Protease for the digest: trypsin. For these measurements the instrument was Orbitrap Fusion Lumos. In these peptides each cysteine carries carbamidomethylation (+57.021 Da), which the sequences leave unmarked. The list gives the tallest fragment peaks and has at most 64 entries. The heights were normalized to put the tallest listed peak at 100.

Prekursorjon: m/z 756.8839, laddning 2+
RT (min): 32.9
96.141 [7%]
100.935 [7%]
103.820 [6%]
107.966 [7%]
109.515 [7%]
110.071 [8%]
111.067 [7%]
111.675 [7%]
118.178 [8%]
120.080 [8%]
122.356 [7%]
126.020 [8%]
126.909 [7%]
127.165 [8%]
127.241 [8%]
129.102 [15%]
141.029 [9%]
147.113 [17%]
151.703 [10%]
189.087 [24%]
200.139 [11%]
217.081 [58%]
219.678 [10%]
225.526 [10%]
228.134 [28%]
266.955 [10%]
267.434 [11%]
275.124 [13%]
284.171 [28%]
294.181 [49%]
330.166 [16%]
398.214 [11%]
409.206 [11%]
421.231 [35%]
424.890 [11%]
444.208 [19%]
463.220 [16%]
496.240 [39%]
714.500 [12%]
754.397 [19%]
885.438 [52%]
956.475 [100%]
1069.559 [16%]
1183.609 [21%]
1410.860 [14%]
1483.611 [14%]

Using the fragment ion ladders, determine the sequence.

The precursor at m/z 756.8839 with charge 2+ has a neutral mass of 1511.753 Da.

Reading from the C-terminal end, the y series starts at water plus a proton (19.018):
y1 147.113: +128.095 = K
y2 284.171: +137.058 = H
y3 421.231: +137.060 = H
y 754.397: +333.166 = a mass that would fit F + W
y 885.438: +131.041 = M
y 956.475: +71.037 = A
y 1069.559: +113.084 = L/I
y 1183.609: +114.050 = N
Final y -> MH+: 329.15 = a gap, not read here

Series: b; read from: N-terminus; start: a proton (1.007):
b2 217.081: +216.074 = a mass that would fit D + T, or E + S
b3 330.166: +113.085 = L/I
b4 444.208: +114.042 = N

Reading, N- to C-terminus: [216.074 Da]LNLAM[333.166 Da]HHK (unresolved stretches are given as masses). Any L could be I.

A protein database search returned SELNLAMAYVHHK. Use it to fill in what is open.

- SE: calculated 216.075, observed 216.074
- AYV: calculated 333.169, observed 333.166
Whole peptide: calculated 1511.755 Da, measured 1511.753.

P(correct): 99%
Annotation: y1 (147.113); y2 (284.171); y3 (421.231); y6 (754.397); y7 (885.438); y8 (956.475); y9 (1069.559); y10 (1183.609); b2 (217.081); b3 (330.166); b4 (444.208); y1-18 (129.102); a2 (189.087); int. LN-28 (200.139); int. LN (228.134); int. HH (275.124); immonium H (110.071)